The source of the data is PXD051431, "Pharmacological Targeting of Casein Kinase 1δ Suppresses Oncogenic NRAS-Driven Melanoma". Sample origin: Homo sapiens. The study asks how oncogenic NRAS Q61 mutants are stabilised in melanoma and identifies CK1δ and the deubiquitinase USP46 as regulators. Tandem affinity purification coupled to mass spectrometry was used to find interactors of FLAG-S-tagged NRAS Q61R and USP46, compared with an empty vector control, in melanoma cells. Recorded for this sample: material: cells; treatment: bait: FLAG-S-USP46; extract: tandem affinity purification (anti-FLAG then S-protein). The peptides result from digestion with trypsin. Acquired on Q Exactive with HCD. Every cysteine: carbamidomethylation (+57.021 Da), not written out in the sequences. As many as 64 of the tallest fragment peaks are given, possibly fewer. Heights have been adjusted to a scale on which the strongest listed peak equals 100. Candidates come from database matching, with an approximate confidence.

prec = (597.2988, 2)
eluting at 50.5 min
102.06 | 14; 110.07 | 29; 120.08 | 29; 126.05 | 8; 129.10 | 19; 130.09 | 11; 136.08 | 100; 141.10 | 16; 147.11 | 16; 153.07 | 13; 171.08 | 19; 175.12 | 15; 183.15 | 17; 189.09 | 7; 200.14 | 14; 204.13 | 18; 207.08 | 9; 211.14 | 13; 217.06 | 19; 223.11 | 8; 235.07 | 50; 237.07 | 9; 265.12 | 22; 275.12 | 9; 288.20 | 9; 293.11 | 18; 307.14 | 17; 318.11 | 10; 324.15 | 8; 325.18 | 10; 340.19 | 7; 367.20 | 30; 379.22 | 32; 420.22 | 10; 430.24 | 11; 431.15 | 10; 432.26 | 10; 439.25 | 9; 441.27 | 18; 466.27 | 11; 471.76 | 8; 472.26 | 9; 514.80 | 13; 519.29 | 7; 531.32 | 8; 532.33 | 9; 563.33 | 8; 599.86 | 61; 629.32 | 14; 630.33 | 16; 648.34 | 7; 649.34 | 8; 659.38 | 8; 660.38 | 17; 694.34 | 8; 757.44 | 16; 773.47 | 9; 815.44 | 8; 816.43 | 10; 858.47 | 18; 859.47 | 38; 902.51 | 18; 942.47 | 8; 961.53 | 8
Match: M(+15.99)STPIEVLCK
P(correct): 0.99
Elemental formula: C50H88N12O17S2; Calculated monoisotopic mass: 1192.5832 Da; Precursor mass error: -0.1 ppm; Explained intensity: 23%; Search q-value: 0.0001; Order not fixed by the main ion series: M1-S2, P4-I5
Peaks accounted for: b2 at 235.07; y1-H2O at 129.10; b2-CH4SO at 171.08; b2-H2O at 217.06; y7 at 858.47; y2 at 307.14; y1 at 147.11; y5-H2O at 630.33; imm. E at 102.06; y1-NH3 at 130.09; y3 at 420.22; b3-H2O at 318.11; a2 at 207.08; y5 at 648.34; y4 at 519.29